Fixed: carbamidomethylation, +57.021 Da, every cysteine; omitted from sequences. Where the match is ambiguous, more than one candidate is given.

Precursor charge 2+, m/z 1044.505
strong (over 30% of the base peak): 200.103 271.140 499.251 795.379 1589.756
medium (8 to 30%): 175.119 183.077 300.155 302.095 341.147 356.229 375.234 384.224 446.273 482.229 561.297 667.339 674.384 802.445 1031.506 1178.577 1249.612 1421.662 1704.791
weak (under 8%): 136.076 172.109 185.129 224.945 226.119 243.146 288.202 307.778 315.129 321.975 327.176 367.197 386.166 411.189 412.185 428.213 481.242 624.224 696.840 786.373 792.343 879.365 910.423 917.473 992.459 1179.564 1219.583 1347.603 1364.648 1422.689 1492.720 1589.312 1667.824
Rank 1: AQALDPAGDAFNDQLDASIR - firm, 99%
Mods: none; Monoisotopic mass: 2086.9920 Da; Bonds covered: 18 of 19; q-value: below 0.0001
Peaks accounted for: 271.14 (b3), 1589.76 (y15), 200.10 (b2), 795.38 (y15++), 499.25 (b5), 1249.61 (y11), 1421.66 (y13), 1704.79 (y16), 446.27 (y4), 1031.51 (y9), 1178.58 (y10), 183.08 (b2-NH3), 375.23 (y3), 802.45 (y7), 300.16 (int ALD), 561.30 (y5), 384.22 (b4), 341.15 (int DPAG), 674.38 (y6), 667.34 (b7), 175.12 (y1), 482.23 (b5-NH3), 356.23 (a4), 1364.65 (y12), 481.24 (b5-H2O), 917.47 (y8), 1492.72 (y14), 1347.60 (y12-NH3), 185.13 (int AL), 288.20 (y2), 243.15 (a3), 367.20 (b4-NH3), 428.21 (int QALD), 172.11 (a2), 910.42 (b10), 412.19 (int PAGDA), 315.13 (int AGDA), 786.37 (y15-H2O++), 226.12 (int PAG)

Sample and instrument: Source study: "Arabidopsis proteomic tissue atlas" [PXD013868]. The sample is from Arabidopsis thaliana. Sample details: strain: Columbia-0; genotype: wild type. Proteolysis was carried out with trypsin. The instrument was Q Exactive HF, and the fragmentation method was HCD.